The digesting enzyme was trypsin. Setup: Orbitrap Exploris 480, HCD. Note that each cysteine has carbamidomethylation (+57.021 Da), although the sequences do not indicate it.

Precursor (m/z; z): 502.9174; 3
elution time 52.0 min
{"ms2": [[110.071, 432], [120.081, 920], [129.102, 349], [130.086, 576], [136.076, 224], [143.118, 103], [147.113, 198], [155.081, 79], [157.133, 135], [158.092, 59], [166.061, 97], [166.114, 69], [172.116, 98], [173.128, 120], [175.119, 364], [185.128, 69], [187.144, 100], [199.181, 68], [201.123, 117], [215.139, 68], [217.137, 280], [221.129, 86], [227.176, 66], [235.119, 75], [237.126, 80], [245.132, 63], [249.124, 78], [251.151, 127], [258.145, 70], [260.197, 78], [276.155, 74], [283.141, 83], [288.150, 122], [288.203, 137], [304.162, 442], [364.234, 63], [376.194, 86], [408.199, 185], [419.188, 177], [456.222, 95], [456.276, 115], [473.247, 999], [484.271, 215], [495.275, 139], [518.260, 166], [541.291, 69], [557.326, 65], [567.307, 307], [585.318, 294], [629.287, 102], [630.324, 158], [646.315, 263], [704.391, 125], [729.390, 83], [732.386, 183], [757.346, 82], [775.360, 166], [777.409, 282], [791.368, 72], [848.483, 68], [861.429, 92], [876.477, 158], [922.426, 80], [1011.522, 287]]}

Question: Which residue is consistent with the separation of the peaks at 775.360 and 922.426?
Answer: The gap amounts to 147.066; the matching residue is phenylalanine (F) at residue mass 147.068.

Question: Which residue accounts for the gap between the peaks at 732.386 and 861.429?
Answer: The interval measures 129.043 and matches glutamate (E), residue mass 129.043.

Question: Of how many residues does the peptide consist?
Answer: A total of 12 residues.

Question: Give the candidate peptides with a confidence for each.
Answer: {"RMPVTFEQVDER": "99%"}

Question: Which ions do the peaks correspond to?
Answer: {"175.119": "y1", "304.162": "y2", "419.188": "y3", "518.260": "y4", "646.315": "y5", "775.360": "y6", "922.426": "y7", "288.150": "b2", "484.271": "b4", "585.318": "b5", "732.386": "b6", "861.429": "b7", "158.092": "y1-NH3", "629.287": "y5-NH3", "757.346": "y6-H2O", "567.307": "b5-H2O", "456.276": "a4", "557.326": "a5", "704.391": "a6", "120.081": "F immonium"}

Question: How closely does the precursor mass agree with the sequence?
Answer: Expected m/z 502.9172; deviation +0.5 ppm.